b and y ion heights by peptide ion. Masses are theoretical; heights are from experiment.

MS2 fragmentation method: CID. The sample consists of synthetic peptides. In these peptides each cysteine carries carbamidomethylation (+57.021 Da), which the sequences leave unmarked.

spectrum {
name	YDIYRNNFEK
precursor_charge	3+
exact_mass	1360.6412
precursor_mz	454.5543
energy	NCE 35
m/z	Intensity %	annotation
147.113	1.0	y1
279.098	13.0	b2
392.182	2.0	b3
404.209	5.0	y6^2
423.224	2.0	y3
485.741	18.0	y7^2
542.283	100.0	y8^2
599.796	60.0	y9^2
}

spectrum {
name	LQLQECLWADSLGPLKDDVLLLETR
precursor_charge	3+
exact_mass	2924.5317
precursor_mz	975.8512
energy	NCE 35
m/z	Intensity %	annotation
355.234	2.0	b3
483.293	1.0	b4
518.293	2.0	y4
601.343	1.0	y10^2
612.335	2.0	b5
631.377	2.0	y5
657.885	1.0	y11^2
706.411	6.0	y12^2
734.922	14.0	y13^2
744.461	4.0	y6
772.366	3.0	b6
791.464	2.0	y14^2
834.980	14.0	y15^2
843.530	4.0	y7
885.450	12.0	b7
892.494	7.0	y16^2
926.985	5.0	b16^2
928.012	23.0	y17^2
958.557	13.0	y8
1021.052	30.0	y18^2
1042.012	2.0	b18^2
1071.529	5.0	b8
1073.584	5.0	y9
1077.594	15.0	y19^2
1091.546	5.0	b19^2
1142.566	6.0	b9
1148.088	1.0	b20^2
1157.609	38.0	y20^2
1201.679	2.0	y10
1204.630	3.0	b21^2
1222.130	47.0	y21^2
1257.593	3.0	b10
1286.160	40.0	y22^2
1314.763	1.0	y11
1325.693	5.0	b23^2
1342.702	100.0	y23^2
1344.625	5.0	b11
1376.217	2.0	b24^2
1406.731	2.0	y24^2
1411.816	2.0	y12
1457.709	1.0	b12
1468.837	1.0	y13
1514.731	2.0	b13
1668.953	2.0	y15
}

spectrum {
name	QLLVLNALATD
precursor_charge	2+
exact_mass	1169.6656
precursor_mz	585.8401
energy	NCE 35
m/z	Intensity %	annotation
235.092	41.9	y2
242.150	4.7	b2
306.130	20.9	y3
355.234	9.3	b3
419.214	18.6	y4
454.302	23.3	b4
490.251	25.6	y5
567.386	88.4	b5
604.294	25.6	y6
681.429	20.9	b6
717.378	20.9	y7
752.466	32.6	b7
816.446	9.3	y8
865.551	51.2	b8
936.588	100.0	b9
1037.635	7.0	b10
}

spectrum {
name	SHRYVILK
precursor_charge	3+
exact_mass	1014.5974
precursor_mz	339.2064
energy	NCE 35
m/z	Intensity %	annotation
130.602	23.8	y2^2
147.113	23.8	y1
187.144	2.4	y3^2
191.103	7.1	b3^2
225.098	19.1	b2
236.678	2.4	y4^2
260.197	25.0	y2
272.635	9.5	b4^2
318.210	2.4	y5^2
322.169	59.5	b5^2
373.281	23.8	y3
378.711	100.0	b6^2
381.199	3.6	b3
396.261	56.0	y6^2
435.253	77.4	b7^2
464.790	42.9	y7^2
472.349	9.5	y4
544.263	4.8	b4
635.413	4.8	y5
643.331	13.1	b5
756.415	9.5	b6
}

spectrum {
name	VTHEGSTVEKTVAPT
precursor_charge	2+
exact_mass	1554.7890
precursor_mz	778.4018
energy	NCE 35
m/z	Intensity %	annotation
288.155	10.0	y3
338.182	2.0	b3
467.225	6.0	b4
488.271	1.0	y5
524.246	3.0	b5
585.293	3.0	b11^2
609.814	3.0	y12^2
611.278	5.0	b6
616.366	8.0	y6
634.828	11.0	b12^2
670.346	87.0	b13^2
678.344	26.0	y13^2
712.326	4.0	b7
718.873	19.0	b14^2
728.868	7.0	y14^2
745.409	16.0	y7
811.394	11.0	b8
844.477	4.0	y8
940.437	11.0	b9
945.525	4.0	y9
1032.557	3.0	y10
1068.532	6.0	b10
1089.579	10.0	y11
1169.580	3.0	b11
1218.621	5.0	y12
1268.648	34.0	b12
1339.685	100.0	b13
}

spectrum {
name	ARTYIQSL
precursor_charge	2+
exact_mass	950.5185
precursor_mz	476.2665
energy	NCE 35
m/z	Intensity %	annotation
219.134	56.0	y2
228.146	3.0	b2
329.193	10.0	b3
347.193	24.0	y3
367.203	7.0	b6^2
410.719	48.0	b7^2
460.277	6.0	y4
492.257	7.0	b4
605.341	43.0	b5
724.388	4.0	y6
733.399	100.0	b6
820.431	27.0	b7
}

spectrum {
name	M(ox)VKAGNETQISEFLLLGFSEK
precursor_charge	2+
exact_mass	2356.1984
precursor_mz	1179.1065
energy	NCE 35
m/z	Intensity %	annotation
363.187	6.7	y3
446.243	20.0	b4
510.256	13.3	y4
544.774	13.3	b10^2
567.277	86.7	y5
588.290	6.7	b11^2
617.308	13.3	b6
680.361	53.3	y6
726.345	13.3	b13^2
746.350	13.3	b7
782.887	13.3	b14^2
793.445	73.3	y7
806.435	26.7	y14^2
839.429	6.7	b15^2
847.398	13.3	b8
870.956	13.3	y15^2
895.971	6.7	b16^2
906.529	80.0	y8
927.978	13.3	y16^2
956.489	26.7	y17^2
975.456	20.0	b9
992.007	13.3	y18^2
998.016	20.0	b18^2
1041.532	13.3	b19^2
1053.598	53.3	y9
1056.055	100.0	y19^2
1088.541	46.7	b10
1105.589	53.3	y20^2
1106.054	40.0	b20^2
1182.641	6.7	y10
1269.672	93.3	y11
1304.615	20.0	b12
1382.757	40.0	y12
1451.683	13.3	b13
1510.815	26.7	y13
1564.768	33.3	b14
1611.863	60.0	y14
1677.852	40.0	b15
1740.905	20.0	y15
1790.936	60.0	b16
1847.957	13.3	b17
1854.948	13.3	y16
1911.970	33.3	y17
1983.007	60.0	y18
}

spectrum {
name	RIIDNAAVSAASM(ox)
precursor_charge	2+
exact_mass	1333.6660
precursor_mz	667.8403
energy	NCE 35
m/z	Intensity %	annotation
253.085	17.0	y2
324.122	11.0	y3
383.277	3.0	b3
395.159	6.0	y4
427.248	3.0	b8^2
470.764	1.0	b9^2
482.192	51.0	y5
498.303	7.0	b4
506.283	2.0	b10^2
541.801	12.0	b11^2
581.260	12.0	y6
585.317	9.0	b12^2
612.346	2.0	b5
652.297	5.0	y7
683.383	8.0	b6
723.334	2.0	y8
754.421	19.0	b7
837.377	2.0	y9
853.489	100.0	b8
940.521	17.0	b9
952.404	3.0	y10
1011.558	25.0	b10
1065.488	2.0	y11
1082.595	38.0	b11
1169.627	14.0	b12
}

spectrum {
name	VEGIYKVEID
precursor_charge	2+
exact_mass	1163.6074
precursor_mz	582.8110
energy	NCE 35
m/z	Intensity %	annotation
229.118	25.0	b2
247.129	12.0	y2
286.140	14.0	b3
376.171	3.0	y3
383.703	1.0	y6^2
395.229	2.0	b7^2
399.224	24.0	b4
440.245	3.0	y7^2
459.750	6.0	b8^2
468.755	4.0	y8^2
475.240	6.0	y4
516.292	60.0	b9^2
533.277	8.0	y9^2
562.287	31.0	b5
603.335	15.0	y5
690.382	13.0	b6
766.398	100.0	y6
789.451	10.0	b7
879.482	7.0	y7
918.493	46.0	b8
936.504	87.0	y8
1031.577	14.0	b9
1065.546	2.0	y9
}

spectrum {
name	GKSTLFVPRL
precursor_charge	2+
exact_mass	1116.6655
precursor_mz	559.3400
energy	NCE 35
m/z	Intensity %	annotation
186.124	16.0	b2
273.156	5.0	b3
288.203	2.0	y2
316.200	2.0	y5^2
317.682	2.0	b6^2
367.216	2.0	b7^2
372.742	2.0	y6^2
374.203	7.0	b4
385.256	48.0	y3
415.742	3.0	b8^2
423.266	2.0	y7^2
466.782	2.0	y8^2
484.324	38.0	y4
487.287	36.0	b5
493.793	15.0	b9^2
530.829	12.0	y9^2
631.393	100.0	y5
634.356	16.0	b6
733.424	38.0	b7
744.477	29.0	y6
830.477	2.0	b8
845.524	32.0	y7
932.556	73.0	y8
}